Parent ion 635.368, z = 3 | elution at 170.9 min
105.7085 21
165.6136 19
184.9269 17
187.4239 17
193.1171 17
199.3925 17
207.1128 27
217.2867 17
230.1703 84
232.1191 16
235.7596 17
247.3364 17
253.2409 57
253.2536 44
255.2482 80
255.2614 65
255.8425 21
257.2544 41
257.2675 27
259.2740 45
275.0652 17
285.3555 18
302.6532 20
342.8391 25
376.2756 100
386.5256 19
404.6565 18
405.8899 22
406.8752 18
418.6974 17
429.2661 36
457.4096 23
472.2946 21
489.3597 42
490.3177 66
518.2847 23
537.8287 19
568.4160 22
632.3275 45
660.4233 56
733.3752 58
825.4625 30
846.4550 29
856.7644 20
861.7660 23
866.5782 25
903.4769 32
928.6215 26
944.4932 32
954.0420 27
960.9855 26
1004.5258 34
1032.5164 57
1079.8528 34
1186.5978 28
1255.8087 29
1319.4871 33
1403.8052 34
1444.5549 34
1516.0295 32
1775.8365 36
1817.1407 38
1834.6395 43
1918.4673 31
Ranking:
1. [TMT6plex]-LEC[Carbamidomethyl]TLGEIVGLGGK[TMT6plex] (prob. 99%)
PTMs: a TMT 6/10/11-plex tag on the N-terminus, carbamidomethylation on C3 and a TMT 6/10/11-plex tag on K14 | Formula: C78[13C]8H148N18[15N]2O25S | Monoisotopic mass: 1903.0854 Da | Explained intensity: 28% | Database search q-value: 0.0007 | Protein: Copine-8 (MGAL_10B008809, A0A8B6FRD8)
Peak identities: 376.2756 [y1], 490.3177 [y3], 660.4233 [y5], 472.2946 [b2], 632.3275 [b3], 733.3752 [b4], 846.4550 [b5], 903.4769 [b6], 1032.5164 [b7], 1004.5258 [a7], 230.1703 [cleaved tag]

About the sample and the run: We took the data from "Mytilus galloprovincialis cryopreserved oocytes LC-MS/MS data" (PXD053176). Taxonomy: Mytilus galloprovincialis. Experimental condition: material: oocytes; multiplexed conditions: seawater control, DMSO 1.5 M, ethylene glycol 1.5 M, each cryoprotectant with flash freezing or monitored slow freezing; fraction: 5. Digest: trypsin. Data were collected on LTQ Orbitrap Elite.